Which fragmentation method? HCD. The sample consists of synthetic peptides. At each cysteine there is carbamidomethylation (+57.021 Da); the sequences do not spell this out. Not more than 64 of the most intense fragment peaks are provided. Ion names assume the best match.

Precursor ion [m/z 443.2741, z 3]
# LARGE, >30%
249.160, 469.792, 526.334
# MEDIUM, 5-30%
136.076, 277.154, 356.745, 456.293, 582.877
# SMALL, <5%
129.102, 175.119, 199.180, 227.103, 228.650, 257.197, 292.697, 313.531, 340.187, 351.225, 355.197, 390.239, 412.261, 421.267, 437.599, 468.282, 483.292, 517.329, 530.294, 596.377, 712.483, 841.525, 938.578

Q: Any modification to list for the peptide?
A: No, there is none to report.

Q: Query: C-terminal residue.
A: It is arginine (R).

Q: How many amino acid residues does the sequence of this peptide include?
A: Residue count: 11.

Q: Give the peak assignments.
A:
175.119,y1
456.293,y4
228.650,y4^2
292.697,y5^2
712.483,y6
356.745,y6^2
841.525,y7
421.267,y7^2
938.578,y8
469.792,y8^2
313.531,y8^3
526.334,y9^2
351.225,y9^3
582.877,y10^2
277.154,b2
390.239,b3
412.261,y7-H2O^2
517.329,y9-H2O^2
249.160,a2
437.599,precursor-NH3^3
227.103,PE internal
257.197,KK internal
340.187,LPE internal
355.197,PEK internal
468.282,LPEK internal
483.292,PEKK internal
136.076,Imm-Y

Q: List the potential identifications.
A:
- YLLPEKKPLAR | 99%